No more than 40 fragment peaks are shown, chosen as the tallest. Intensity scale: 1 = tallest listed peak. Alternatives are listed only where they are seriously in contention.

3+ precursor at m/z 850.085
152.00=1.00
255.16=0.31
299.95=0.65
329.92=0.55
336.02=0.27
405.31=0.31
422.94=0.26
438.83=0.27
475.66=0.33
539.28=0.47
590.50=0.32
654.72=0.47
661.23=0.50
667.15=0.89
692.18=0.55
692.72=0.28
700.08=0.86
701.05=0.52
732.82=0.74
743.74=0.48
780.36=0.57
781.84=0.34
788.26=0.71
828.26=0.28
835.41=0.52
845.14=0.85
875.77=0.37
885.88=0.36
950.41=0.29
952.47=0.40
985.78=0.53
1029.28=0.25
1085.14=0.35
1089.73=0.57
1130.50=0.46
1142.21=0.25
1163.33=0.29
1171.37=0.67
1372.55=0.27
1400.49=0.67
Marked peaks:
ion	m/z
y7	780.36
y9 +IG	950.41
y15^2	835.41
y16^2 +T	885.88
y18^2 +QA	985.78
y19^2 +S	1029.28
y21^2 +DS	1130.50
b4	405.31
b13	1400.49
b13-NH3^2	692.72
a13	1372.55
Top hit: TSTDSSQATSDRYVVIGNPVAHSR - probable
Modifications: none | Backbone bonds with an ion: 9 of 23 | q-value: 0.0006 | Organism: Cupriavidus necator | Observed mass: 2547.233 Da | Order not shown by the fragments: T1-T3, Q7-A8, S10-Y13, I16-G17, N18-R24

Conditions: Sampled organism(s): Cupriavidus necator H16. Conditions of this sample: strain: H16 (ATCC 17699); material: cell pellet; medium: defined minimal medium DSM 55 modified. Protein digestion was performed with trypsin. Mass spectrometer used: Orbitrap Fusion Lumos. Fragment masses are of low resolution, good to about 0.5 m/z.